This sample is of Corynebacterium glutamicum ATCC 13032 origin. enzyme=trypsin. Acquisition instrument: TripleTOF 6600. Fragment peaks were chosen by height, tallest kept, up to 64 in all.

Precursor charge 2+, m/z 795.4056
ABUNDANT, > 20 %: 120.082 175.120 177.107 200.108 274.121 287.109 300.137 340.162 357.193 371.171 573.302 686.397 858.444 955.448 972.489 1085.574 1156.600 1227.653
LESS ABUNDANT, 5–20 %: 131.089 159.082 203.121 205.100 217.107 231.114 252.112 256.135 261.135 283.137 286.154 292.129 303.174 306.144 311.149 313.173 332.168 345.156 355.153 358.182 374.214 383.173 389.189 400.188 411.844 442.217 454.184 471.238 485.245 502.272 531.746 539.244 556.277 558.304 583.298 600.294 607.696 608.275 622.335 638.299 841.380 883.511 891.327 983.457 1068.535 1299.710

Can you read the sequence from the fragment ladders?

Precursor neutral mass is 1588.797 Da (m/z 795.4056, charge state 2+).

y series, read from the C-terminus, starting from water plus a proton (19.018):
y1 175.120: +156.102 = R
y2 303.174: +128.054 = Q
y3 374.214: +71.040 = A
y4 502.272: +128.058 = Q
y5 573.302: +71.030 = A
y6 686.397: +113.095 = L/I
y8 858.444: +172.047 = a gap that may be D + G (this step gives no order)
y9 972.489: +114.045 = N
y10 1085.574: +113.085 = L/I
y11 1156.600: +71.026 = A
y12 1227.653: +71.053 = A
Gap from the last y ion to MH+: 362.15 = unidentified residues

Series: b; read from: N-terminus; start: a proton (1.007):
b2 205.100: +204.093 = a gap that may be F + G (this step gives no order)
b3 292.129: +87.029 = S

Given the precursor mass, the b ion at 292.129 and the y ion at 1227.653 break bonds that are 71.03 apart: A

So far the sequence reads (204.093 Da)SAAALN(172.047 Da)LAQAQR, with masses in place of the unread parts. Leu and Ile weigh the same, so both are written L.

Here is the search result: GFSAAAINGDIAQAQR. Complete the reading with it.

GF accounts for the 204.093 gap (calc. 204.090).
GD accounts for the 172.047 gap (calc. 172.048).
Whole peptide: calculated 1588.796 Da, measured 1588.797.

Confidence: 0.99
Ions assigned:
y6 686.397
y11 1156.600
y10 1085.574
y9 972.489
y8 858.444
y9-NH3 955.448
y1 175.120
b3-H2O 274.121
y12 1227.653
y5 573.302
F immonium 120.082
y3-NH3 357.193
b4-H2O 345.156
y4 502.272
y3 374.214
b3 292.129
b2 205.100
y2-NH3 286.154
y5-NH3 556.277
internal FSA 306.144
y10-NH3 1068.535
y2 303.174
y4-NH3 485.245